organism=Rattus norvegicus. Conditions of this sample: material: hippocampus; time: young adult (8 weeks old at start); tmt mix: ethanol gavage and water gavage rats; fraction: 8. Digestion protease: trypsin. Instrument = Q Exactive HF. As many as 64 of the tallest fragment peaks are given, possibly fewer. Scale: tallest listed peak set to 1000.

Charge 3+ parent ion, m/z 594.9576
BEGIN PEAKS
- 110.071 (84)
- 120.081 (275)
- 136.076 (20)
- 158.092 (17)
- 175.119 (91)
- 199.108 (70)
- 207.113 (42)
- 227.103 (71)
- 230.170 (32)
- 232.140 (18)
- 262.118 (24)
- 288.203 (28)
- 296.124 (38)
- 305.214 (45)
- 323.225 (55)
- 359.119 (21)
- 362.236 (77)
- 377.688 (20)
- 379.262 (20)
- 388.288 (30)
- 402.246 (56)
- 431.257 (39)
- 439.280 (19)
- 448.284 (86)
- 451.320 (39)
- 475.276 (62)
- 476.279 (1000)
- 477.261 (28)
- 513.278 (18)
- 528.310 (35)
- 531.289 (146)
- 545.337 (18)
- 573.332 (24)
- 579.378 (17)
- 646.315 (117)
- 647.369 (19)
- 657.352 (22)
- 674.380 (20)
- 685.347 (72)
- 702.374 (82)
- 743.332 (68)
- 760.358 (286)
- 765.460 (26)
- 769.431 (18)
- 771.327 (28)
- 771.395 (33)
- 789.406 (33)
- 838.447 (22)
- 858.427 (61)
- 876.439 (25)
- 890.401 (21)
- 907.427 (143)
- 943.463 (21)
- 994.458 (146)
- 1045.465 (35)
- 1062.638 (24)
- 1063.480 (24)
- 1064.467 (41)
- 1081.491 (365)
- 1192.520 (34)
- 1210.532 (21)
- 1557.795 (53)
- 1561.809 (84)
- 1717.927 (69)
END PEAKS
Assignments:
b2 476.279
y9 1081.491
y6 760.358
imm F 120.081
y8 994.458
y4 531.289
y7 907.427
y5 646.315
y1 175.119
a2 448.284
b4 702.374
b1 362.236
b4-NH3 685.347
internal PE 227.103
internal PE-CO 199.108
y6-NH3 743.332
b6-H2O 858.427
y3 402.246
tag ion 305.214
y9-NH3 1064.467
y10-H2O 1192.520
b5 789.406
b5-H2O 771.395
y2 288.203
b6 876.439
internal FN 262.118
b3 573.332
y9-H2O 1063.480
y7-NH3 890.401
y10 1210.532
internal NDE 359.119
a4 674.380
a3 545.337
y4-H2O 513.278
y1-NH3 158.092
Peptide matches:
#1 (tmtpro)-GNPESSFNDENLR [99%]
Modified residues: a TMTpro tag on the N-terminus | Chemical formula: C68[13C]7H116N20[15N]2O28 | Monoisotopic mass: 1781.8505 Da | Precursor mass error: +0.3 ppm | Explained intensity: 78% | Bonds covered: 12 of 12 | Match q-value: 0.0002 | Precursor neutral mass: 1781.851 Da | Stretches of unproven order: none